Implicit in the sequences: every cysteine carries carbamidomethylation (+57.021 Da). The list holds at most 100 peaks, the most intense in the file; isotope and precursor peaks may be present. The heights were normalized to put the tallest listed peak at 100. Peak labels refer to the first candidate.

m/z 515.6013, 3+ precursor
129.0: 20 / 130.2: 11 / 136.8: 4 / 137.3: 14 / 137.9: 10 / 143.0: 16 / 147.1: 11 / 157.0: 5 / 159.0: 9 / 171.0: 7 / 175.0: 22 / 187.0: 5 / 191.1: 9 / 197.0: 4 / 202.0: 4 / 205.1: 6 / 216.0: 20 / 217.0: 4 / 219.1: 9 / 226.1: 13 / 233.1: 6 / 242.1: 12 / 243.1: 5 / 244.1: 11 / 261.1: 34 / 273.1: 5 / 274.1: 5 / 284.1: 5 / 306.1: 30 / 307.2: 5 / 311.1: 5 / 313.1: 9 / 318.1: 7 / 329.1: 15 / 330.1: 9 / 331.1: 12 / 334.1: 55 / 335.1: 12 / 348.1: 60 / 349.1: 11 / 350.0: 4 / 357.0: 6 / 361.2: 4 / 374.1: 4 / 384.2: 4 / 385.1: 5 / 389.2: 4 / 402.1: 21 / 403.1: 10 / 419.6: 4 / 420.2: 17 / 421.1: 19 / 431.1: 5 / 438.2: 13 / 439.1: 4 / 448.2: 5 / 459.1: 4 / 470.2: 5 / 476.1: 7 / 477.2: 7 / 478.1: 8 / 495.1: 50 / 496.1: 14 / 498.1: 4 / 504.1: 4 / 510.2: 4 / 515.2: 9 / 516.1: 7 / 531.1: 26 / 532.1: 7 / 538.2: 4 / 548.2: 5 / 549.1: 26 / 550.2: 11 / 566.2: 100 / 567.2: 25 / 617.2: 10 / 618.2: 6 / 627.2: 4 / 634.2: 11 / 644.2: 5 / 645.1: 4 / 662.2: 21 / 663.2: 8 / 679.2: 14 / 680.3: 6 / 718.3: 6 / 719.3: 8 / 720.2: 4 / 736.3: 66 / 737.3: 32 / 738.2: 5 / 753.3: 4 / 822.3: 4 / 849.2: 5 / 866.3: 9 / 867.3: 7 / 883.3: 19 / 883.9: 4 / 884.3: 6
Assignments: 147.1: y1, 261.1: y2, 348.1: y3, 495.1: y4, 566.2: y5, 679.2: y6, 736.3: y7, 883.3: y8, 334.1: b2, 421.1: b3, 549.1: b4, 662.2: b5, 866.3: b7, 129.0: y1-H2O, 244.1: y2-NH3, 477.2: y4-H2O, 478.1: y4-NH3, 548.2: y5-H2O, 531.1: b4-H2O, 644.2: b5-H2O, 306.1: a2, 331.1: y3-NH3 or y6-H2O²⁺, 159.0: imm W, 496.1: y4 M+1, 550.2: b4 M+1, 567.2: y5 M+1, 663.2: b5 M+1, 680.3: y6 M+1, 737.3: y7 M+1
Best candidate: FWSQIFGIAFSNK [secure]
Chemical formula: C76H105N17O18
Mass error: -0.2 ppm
Backbone bonds with an ion: 11 of 12
Protein: Photosystem II D2 protein (psbD, Q116J3)
Position in protein: 252-264
Observed mass: 1543.782 Da
Order taken from the database: F1-W2

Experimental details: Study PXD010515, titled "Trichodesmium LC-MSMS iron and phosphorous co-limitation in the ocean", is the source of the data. The biological source of the sample is Trichodesmium erythraeum IMS101. The sample: strain: IMS101. Enzymatic digestion was performed using trypsin. Spectra from Orbitrap Fusion. Fragment masses are of low resolution, good to about 0.5 m/z.